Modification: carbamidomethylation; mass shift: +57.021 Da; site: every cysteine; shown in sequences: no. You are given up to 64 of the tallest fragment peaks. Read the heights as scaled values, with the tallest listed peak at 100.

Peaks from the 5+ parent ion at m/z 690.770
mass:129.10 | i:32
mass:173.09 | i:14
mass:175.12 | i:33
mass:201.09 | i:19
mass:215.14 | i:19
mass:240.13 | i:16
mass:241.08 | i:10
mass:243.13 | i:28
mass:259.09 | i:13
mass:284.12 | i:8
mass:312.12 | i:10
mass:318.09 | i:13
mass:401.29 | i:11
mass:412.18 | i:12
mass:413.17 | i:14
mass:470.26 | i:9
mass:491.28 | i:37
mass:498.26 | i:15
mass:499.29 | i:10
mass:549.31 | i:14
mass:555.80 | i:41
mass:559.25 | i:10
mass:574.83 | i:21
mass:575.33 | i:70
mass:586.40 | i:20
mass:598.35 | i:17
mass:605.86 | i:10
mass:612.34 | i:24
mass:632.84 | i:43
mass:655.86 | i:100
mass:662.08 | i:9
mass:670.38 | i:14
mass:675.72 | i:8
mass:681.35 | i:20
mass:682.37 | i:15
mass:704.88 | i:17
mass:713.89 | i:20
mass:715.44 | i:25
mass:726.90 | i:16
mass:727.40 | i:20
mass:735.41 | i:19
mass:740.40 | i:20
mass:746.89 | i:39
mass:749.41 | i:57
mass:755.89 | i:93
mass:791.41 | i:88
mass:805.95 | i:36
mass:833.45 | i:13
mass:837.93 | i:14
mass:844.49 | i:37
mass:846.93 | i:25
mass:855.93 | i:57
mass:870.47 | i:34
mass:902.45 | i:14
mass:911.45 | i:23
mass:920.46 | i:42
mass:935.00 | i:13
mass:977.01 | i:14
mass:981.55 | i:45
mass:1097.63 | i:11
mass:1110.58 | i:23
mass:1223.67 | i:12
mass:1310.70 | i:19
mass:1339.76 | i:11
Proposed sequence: KQLEVEKLELQ[Deamidated]SALEEAEASLEHEEGKILR [almost certain, 99%]
Modified residues: deamidation on Q11 | Neutral mass: 3448.814 Da | Order taken from the database: K1-E4, K7-E9, E18-A19, G26-K27
Annotation:
173.09 → internal EA-28
175.12 → y1
201.09 → internal EA
215.14 → internal LE-28
240.13 → b2-17
241.08 → internal EE-18
243.13 → internal LE
259.09 → internal EE
401.29 → y3
470.26 → internal QLEV
491.28 → y8^2
499.29 → b4
549.31 → b9^2
555.80 → y9^2
586.40 → y5
598.35 → b5
605.86 → b10^2
612.34 → y10^2
655.86 → y11^2
670.38 → b11^2
682.37 → y12-18^2
704.88 → b12-18^2
713.89 → b12^2
715.44 → y6
727.40 → b6
740.40 → b13-18^2
746.89 → y13-18^2
749.41 → b13^2
755.89 → y13^2
791.41 → y14^2
805.95 → b14^2
844.49 → y7
846.93 → y15-18^2
855.93 → y15^2
870.47 → b15^2
911.45 → y16-18^2
920.46 → y16^2
935.00 → b16^2
977.01 → y17^2
981.55 → y8
1110.58 → y9
1223.67 → y10
1310.70 → y11

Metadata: Taxon: Homo sapiens. Recorded for this sample: clinical group: histologically normal; time: fetal; material: heart; extract: basic reversed-phase peptide fractionation; method: basic reversed-phase fractionation, LTQ Orbitrap Elite; fraction: 23. The peptides come from proteins digested with trypsin. Fragmentation | HCD.